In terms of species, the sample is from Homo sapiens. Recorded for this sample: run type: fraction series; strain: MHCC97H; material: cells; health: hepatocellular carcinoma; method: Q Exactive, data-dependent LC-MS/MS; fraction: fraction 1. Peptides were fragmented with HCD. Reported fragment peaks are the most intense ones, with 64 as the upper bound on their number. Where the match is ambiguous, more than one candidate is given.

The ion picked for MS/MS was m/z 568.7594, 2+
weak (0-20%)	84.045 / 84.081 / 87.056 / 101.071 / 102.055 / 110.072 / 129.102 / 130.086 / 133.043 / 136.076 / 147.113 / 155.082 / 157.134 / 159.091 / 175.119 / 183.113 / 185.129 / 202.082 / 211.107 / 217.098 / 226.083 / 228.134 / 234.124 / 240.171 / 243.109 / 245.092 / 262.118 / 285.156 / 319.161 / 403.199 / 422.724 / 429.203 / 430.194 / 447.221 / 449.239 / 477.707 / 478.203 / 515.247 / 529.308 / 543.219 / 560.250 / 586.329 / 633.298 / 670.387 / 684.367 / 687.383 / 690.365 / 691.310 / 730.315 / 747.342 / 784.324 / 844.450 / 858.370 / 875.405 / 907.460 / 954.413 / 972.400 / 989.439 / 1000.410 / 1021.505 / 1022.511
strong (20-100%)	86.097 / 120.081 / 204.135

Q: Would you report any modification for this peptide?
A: No reportable modification.

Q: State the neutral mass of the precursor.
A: With 1.00728 as the proton mass, (m/z − 1.00728) × 2 = 1135.504 Da.

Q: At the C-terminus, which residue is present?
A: K (lysine).

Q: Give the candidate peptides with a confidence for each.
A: FNQNWQDGK
Probability: 0.99
Other candidates: n/a

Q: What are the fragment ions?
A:
m/z 120.081: imm(F)
m/z 204.135: y2
m/z 747.342: y6
m/z 319.161: y3
m/z 129.102: y1-H2O
m/z 101.071: imm(Q)
m/z 633.298: y5
m/z 262.118: b2
m/z 858.370: y7-NH3
m/z 875.405: y7
m/z 84.081: imm(K-NH3)
m/z 245.092: b2-NH3
m/z 147.113: y1
m/z 447.221: y4
m/z 243.109: int. NQ
m/z 989.439: y8
m/z 84.045: imm(Q-NH3)
m/z 430.194: y4-NH3
m/z 234.124: a2
m/z 87.056: imm(N)
m/z 130.086: y1-NH3
m/z 560.250: p-NH3 2+
m/z 972.400: b8-H2O
m/z 159.091: imm(W)
m/z 730.315: y6-NH3

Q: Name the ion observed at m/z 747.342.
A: Ion: y6. m/z: 747.342. Corresponds to the last 6 residues (NWQDGK), charge 1+.

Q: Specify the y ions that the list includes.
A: y1, y2, y3, y4, y5, y6, y7 and y8.

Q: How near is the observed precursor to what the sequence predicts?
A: The calculated m/z equals 568.7596; accordingly, the error equals -0.4 ppm.

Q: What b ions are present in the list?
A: b2.